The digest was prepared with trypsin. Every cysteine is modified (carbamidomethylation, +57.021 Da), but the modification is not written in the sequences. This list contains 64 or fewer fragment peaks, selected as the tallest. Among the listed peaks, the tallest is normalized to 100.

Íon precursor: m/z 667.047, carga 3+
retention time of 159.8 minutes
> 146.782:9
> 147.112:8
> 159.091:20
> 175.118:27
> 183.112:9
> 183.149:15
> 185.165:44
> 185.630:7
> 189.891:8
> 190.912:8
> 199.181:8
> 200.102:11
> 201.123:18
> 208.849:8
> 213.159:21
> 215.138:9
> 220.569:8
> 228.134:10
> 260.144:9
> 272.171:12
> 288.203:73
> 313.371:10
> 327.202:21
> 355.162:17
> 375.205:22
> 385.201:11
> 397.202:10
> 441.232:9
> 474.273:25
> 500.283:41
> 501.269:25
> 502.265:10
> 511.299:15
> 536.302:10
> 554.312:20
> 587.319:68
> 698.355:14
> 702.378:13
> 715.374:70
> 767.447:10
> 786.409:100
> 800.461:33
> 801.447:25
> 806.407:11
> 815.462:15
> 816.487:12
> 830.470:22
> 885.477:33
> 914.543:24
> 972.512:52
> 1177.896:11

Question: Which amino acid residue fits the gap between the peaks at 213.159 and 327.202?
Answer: With a residue mass of 114.043, asparagine (N) matches the gap of 114.043.

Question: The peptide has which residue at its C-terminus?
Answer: R, arginine.

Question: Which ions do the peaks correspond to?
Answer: 175.118 is y1, 183.112 is internal LS-H2O, 185.165 is a2, 200.102 is internal AQ, 201.123 is internal LS, 213.159 is b2, 228.134 is internal LN, 288.203 is y2, 327.202 is b3, 375.205 is internal LNF, 385.201 is y7-NH3 2+, 474.273 is b4, 500.283 is y4, 587.319 is y5, 698.355 is y6-NH3, 715.374 is y6, 786.409 is y7, 801.447 is b7, 885.477 is y8, 914.543 is b8, 972.512 is y9

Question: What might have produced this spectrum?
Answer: VLNFLVDLLSVAQSPDLR (99%)